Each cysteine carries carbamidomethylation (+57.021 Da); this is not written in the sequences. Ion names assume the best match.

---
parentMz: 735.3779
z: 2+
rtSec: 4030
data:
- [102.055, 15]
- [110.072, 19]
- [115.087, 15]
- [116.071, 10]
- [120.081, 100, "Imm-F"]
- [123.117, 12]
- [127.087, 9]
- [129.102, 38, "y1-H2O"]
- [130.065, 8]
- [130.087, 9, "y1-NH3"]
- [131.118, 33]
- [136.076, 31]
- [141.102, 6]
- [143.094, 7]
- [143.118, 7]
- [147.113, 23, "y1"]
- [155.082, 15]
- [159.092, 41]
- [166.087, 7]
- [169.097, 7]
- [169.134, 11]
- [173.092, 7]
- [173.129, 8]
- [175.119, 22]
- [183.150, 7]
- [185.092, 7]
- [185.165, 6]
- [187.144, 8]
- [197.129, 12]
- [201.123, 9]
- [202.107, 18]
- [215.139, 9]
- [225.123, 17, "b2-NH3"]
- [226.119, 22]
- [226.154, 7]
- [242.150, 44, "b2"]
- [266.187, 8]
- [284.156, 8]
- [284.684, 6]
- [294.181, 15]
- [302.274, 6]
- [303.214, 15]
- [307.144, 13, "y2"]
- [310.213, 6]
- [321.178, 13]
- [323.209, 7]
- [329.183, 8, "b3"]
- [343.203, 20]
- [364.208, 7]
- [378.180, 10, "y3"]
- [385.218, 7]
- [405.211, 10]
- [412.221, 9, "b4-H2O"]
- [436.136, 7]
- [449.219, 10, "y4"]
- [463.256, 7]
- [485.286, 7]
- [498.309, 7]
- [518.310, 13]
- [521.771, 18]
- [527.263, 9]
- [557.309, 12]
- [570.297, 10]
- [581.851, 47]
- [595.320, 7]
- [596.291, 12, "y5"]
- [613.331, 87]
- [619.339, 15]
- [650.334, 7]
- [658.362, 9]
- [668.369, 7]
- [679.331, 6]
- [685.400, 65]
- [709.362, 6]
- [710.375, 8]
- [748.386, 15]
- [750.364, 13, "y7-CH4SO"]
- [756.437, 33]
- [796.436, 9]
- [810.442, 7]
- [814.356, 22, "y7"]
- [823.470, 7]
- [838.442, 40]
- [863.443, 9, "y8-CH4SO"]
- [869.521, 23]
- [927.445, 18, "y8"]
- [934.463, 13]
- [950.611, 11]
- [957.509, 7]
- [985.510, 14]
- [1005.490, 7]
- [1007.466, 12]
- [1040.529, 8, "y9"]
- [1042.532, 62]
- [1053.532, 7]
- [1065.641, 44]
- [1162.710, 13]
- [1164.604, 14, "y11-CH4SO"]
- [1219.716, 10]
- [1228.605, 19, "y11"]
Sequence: LQSTLIAM(ox)FAACK, probability 99%
Error: -0.4 ppm; Backbone bonds with an ion: 10 of 12; Organism: Ectocarpus siliculosus
Another precursor seems to contribute: RLDLDPQFGPPVLAPAVDRK, charge 3, m/z 735.41; its peaks: 303.21 y2 | 385.22 b3 | 613.33 b5 | 685.40 y6 | 756.44 y7 | 838.44 b7 | 869.52 y8 | 985.51 b8 | 1042.53 b9 | 1065.64 y10 | 1219.72 y12

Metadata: Biological source: Ectocarpus siliculosus. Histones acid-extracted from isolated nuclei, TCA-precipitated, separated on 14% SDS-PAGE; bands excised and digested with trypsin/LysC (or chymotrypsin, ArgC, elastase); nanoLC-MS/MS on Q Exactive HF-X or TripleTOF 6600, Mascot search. Sample conditions: strain: Ec32; material: histones from isolated nuclei; extract: acid-extracted histones, SDS-PAGE gel band, protease digest. Peptides were generated by digestion with trypsin. Measured on Q Exactive HF-X (HCD).